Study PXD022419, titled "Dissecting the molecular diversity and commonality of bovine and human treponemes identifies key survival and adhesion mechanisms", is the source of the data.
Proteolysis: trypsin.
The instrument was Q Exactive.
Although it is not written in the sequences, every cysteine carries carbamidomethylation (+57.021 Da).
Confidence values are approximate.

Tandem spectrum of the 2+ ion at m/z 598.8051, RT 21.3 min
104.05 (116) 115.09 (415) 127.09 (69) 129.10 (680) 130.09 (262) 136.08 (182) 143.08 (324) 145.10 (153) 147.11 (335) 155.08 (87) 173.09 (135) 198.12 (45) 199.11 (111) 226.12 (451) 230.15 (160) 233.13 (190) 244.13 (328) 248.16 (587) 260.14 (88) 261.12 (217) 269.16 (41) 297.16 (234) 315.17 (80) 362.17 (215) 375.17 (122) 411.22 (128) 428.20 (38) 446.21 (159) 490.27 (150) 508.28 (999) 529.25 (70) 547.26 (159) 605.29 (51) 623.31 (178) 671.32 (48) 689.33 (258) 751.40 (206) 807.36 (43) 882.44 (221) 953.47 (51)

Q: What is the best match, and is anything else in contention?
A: AATAMKDPYTK (99%)

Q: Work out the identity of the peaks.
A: 104.05 = immonium M, 115.09 = a2+, 129.10 = y1-H2O+, 130.09 = y1-NH3+, 136.08 = immonium Y, 143.08 = b2+, 145.10 = int(AT-CO), 147.11 = y1+, 155.08 = int(AT-H2O), 173.09 = int(AT), 226.12 = b3-H2O+, 230.15 = y2-H2O+, 233.13 = int(PY-CO), 244.13 = b3+, 248.16 = y2+, 260.14 = int(MK), 261.12 = int(PY), 297.16 = b4-H2O+, 315.17 = b4+, 362.17 = int(PYT), 375.17 = int(MKD), 411.22 = y3+, 428.20 = b5-H2O+, 446.21 = b5+, 490.27 = y4-H2O+, 508.28 = y4+, 605.29 = y5-H2O+, 623.31 = y5+, 671.32 = b7-H2O+, 689.33 = b7+, 751.40 = y6+, 882.44 = y7+

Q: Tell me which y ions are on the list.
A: y1, y2, y3, y4, y5, y6 and y7.

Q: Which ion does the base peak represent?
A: It is y4+ at m/z 508.28: the last 4 residues (PYTK), charge 1+.

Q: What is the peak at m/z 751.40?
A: Ion y6+ is the peak at m/z 751.40: the last 6 residues (KDPYTK), charge 1+.